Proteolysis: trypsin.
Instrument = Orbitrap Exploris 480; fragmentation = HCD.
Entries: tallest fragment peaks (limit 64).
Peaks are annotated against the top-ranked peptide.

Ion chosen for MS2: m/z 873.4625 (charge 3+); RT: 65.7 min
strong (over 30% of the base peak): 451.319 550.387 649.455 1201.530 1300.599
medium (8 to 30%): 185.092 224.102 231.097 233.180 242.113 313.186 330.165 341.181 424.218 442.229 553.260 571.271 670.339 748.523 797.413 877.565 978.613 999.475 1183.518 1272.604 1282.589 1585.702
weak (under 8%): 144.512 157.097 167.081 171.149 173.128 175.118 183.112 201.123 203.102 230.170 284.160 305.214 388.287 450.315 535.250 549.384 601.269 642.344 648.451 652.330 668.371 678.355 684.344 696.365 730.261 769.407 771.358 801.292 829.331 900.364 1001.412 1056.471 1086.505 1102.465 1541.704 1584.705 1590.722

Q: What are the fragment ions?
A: 451.32 y_1 +K[TMTpro], 550.39 y_2 +V, 649.46 y_3 +V, 748.52 y_4 +V, 877.57 y_5 +E, 978.61 y_6 +T, 201.12 b_2 +VT, 696.37 b_7, 797.41 b_8 +T, 999.48 b_10 +SD, 1086.51 b_11 +S, 1201.53 b_12 +D, 601.27 b_12^2, 1300.60 b_13 +V, 1541.70 b_16 +PSG, 771.36 b_16^2, 183.11 b_2-H2O, 284.16 b_3-H2O, 678.36 b_7-H2O, 1183.52 b_12-H2O, 1282.59 b_13-H2O, 173.13 a_2, 668.37 a_7, 1272.60 a_13, 157.10 internal GV, 167.08 internal PS-H2O, 185.09 internal PS, 203.10 internal TT, 224.10 internal PSG-H2O, 231.10 internal TE, 242.11 internal PSG, 330.17 internal VTE, 341.18 internal VPSG, 442.23 internal PSGVT, 571.27 internal PSGVTE, 305.21 tag ion

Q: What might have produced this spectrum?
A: VTTVASHTSDSDVPSGVTEVVVK[TMTpro] (firm)

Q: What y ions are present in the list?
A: y1, y2, y3, y4, y5 and y6.